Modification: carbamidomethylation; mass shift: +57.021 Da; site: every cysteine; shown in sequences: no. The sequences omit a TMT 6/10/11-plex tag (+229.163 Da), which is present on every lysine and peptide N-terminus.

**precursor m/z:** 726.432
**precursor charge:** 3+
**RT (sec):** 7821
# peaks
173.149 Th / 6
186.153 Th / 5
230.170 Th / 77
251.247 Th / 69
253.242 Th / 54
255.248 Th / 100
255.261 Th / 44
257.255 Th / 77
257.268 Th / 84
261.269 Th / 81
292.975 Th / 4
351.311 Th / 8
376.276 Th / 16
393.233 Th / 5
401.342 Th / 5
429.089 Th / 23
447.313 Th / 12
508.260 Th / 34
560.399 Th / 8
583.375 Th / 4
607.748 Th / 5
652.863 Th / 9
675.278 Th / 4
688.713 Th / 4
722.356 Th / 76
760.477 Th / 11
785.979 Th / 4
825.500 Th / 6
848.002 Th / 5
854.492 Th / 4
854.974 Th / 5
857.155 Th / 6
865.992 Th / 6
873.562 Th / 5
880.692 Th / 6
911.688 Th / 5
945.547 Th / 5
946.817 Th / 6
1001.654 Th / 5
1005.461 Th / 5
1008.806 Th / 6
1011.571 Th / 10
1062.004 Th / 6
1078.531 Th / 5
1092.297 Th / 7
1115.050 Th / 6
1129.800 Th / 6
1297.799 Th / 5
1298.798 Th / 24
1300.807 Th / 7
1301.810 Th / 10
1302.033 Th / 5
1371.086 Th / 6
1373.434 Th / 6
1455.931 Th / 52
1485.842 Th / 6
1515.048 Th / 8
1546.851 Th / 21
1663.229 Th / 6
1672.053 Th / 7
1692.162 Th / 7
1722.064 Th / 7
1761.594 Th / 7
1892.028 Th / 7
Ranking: {"YDVDPQKLEALAK": 0.99}
Molecular formula: C91[13C]12H168N19[15N]3O28
Theoretical neutral mass: 2176.2712 Da
Protein's organism: Cyprinodon variegatus
Specificity: one end was not made by the enzyme
Fragment matches:
376.276 → y1
447.313 → y2
560.399 → y3
760.477 → y5
873.562 → y6
1455.931 → y9
785.979 → y10²⁺
393.233 → b1
508.260 → b2
722.356 → b4
652.863 → b7²⁺
1546.851 → b9
865.992 → b11²⁺
583.375 → int(PQK)
825.500 → int(PQKLE)
230.170 → tag ion

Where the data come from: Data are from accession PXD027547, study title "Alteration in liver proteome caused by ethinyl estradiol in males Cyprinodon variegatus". The sample was sourced from Cyprinodon variegatus. Experimental condition: run type: fraction series; material: liver; sex: male; TMT mix: 5 ethinyl estradiol 100 ng/L pools and 5 solvent control (DMSO) pools; time: 7 days exposure. Protease used: trypsin. These spectra were measured on LTQ Orbitrap Elite.